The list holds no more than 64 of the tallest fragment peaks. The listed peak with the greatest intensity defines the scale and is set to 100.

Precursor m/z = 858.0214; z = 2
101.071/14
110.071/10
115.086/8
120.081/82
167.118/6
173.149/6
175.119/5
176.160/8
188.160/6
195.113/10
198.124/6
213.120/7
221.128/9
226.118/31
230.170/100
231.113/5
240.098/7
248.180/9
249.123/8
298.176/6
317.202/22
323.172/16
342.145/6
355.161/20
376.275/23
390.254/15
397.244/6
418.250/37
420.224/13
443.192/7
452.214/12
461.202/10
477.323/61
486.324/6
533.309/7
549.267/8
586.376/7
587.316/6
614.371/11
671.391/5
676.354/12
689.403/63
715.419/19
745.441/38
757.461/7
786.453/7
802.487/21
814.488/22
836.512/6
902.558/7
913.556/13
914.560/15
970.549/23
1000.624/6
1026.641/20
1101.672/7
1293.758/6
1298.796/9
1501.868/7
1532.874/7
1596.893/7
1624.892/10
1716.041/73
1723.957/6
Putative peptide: [TMT6plex]-STPVTVVLPDTK[TMT6plex], 0.99
Modified residues: a TMT 6/10/11-plex tag on the N-terminus and a TMT 6/10/11-plex tag on K12
Mass error: +0.0 ppm
Cleavages seen: 9 of 11
Species: Homo sapiens
Observed mass: 1714.028 Da
Residues whose order the peaks leave open: P3-V4, P9-D10
Peaks accounted for: [(230.170, "cleaved tag"), (689.403, "y4"), (477.323, "y2"), (418.250, "b2"), (376.275, "y1"), (317.202, "b1"), (814.488, "b6"), (802.487, "y5"), (1026.641, "b8"), (715.419, "b5"), (390.254, "a2"), (913.556, "b7"), (614.371, "b4"), (586.376, "a4"), (1101.672, "y8"), (298.176, "internal TPV"), (397.244, "internal PVTV"), (1000.624, "y7"), (671.391, "y4-H2O")]

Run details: Sampled organism(s): Homo sapiens. The peptides come from proteins digested with trypsin. Tandem mass spectra were obtained on Q Exactive HF-X. Multiply charged fragments may be listed at their singly charged m/z, since the data were charge-deconvoluted.